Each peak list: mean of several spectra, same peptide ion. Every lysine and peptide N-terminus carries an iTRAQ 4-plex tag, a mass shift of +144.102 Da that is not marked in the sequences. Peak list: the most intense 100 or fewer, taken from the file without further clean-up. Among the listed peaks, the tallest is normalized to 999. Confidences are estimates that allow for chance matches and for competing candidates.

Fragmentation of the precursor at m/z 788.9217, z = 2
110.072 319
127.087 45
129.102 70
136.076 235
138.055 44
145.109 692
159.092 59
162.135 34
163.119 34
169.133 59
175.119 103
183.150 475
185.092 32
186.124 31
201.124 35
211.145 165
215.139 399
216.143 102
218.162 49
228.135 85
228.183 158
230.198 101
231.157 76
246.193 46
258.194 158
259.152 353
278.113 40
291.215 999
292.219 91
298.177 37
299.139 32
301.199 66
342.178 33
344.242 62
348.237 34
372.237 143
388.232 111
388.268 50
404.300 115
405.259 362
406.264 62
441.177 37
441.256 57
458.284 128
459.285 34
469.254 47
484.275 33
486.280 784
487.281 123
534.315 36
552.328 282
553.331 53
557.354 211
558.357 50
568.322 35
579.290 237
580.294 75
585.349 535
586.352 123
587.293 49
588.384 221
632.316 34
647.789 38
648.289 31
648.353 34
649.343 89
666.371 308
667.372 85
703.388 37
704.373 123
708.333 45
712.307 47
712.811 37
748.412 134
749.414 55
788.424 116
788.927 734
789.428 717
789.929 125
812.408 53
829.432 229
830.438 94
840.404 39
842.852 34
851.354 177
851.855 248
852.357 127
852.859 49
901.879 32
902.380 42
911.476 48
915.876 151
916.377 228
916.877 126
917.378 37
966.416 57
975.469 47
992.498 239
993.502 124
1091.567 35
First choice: NLNVYYNFNK - high, 99%
Formula: C68[13C]6H109N17[15N]2O19
Intensity explained: 62%
Order not shown by the fragments: none
Fragment assignments:
| m/z | ion |
|---|---|
| 291.215 | y1 |
| 405.259 | y2 |
| 552.328 | y3 |
| 666.371 | y4 |
| 829.432 | y5 |
| 992.498 | y6 |
| 1091.567 | y7 |
| 259.152 | b1 |
| 372.237 | b2 |
| 486.280 | b3 |
| 585.349 | b4 |
| 748.412 | b5 |
| 911.476 | b6 |
| 388.232 | y2-NH3 |
| 534.315 | y3-H2O |
| 648.353 | y4-H2O |
| 649.343 | y4-NH3 |
| 812.408 | y5-NH3 |
| 975.469 | y6-NH3 |
| 469.254 | b3-NH3 |
| 568.322 | b4-NH3 |
| 231.157 | a1 |
| 344.242 | a2 |
| 458.284 | a3 |
| 557.354 | a4 |
| 788.927 | parent^2 |
| 228.135 | int(LN) |
| 278.113 | int(YN) |
| 441.177 | int(YYN) |
| 136.076 | immonium Y |
| 145.109 | cleaved tag |
| 292.219 | y1+i |
| 406.264 | y2+i |
| 459.285 | a3+i |
| 487.281 | b3+i |
| 553.331 | y3+i |
| 558.357 | a4+i |
| 586.352 | b4+i |
| 667.372 | y4+i |
| 749.414 | b5+i |
| 789.428 | parent^2+i |
| 789.929 | parent^2+2i |
| 830.438 | y5+i |
| 993.502 | y6+i |

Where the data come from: The specimen is from Plasmodium falciparum. Fragmentation technique: HCD.